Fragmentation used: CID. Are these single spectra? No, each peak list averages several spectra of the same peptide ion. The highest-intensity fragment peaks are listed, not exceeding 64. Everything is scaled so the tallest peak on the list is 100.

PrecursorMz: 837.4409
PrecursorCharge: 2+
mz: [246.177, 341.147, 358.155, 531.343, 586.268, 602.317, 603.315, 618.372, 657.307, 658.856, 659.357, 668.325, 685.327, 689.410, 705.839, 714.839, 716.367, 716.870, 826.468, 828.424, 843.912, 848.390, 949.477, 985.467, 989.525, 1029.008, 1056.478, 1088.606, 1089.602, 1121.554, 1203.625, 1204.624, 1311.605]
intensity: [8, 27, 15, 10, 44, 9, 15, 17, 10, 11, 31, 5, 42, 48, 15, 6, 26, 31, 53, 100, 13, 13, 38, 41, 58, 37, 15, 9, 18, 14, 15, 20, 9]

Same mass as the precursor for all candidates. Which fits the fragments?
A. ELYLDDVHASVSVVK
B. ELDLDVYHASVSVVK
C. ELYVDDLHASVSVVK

B, i.e. ELDLDVYHASVSVVK. Number of matched b and y ions: 10 for A, 17 for B and 10 for C.

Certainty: almost certain
Identified fragments:
828.424,precursor-H2O 2+
989.525,y9
826.468,y8
689.410,y7
586.268,b5
685.327,b6
716.870,y13 2+ iso1
716.367,y13 2+
1204.624,y11 iso1
618.372,y6
1056.478,b9
358.155,b3
1203.625,y11
705.839,b13-H2O 2+
848.390,b7
658.856,y12 2+
531.343,y5
1311.605,b12-H2O
1088.606,y10
602.317,y11 2+
246.177,y2
714.839,b13 2+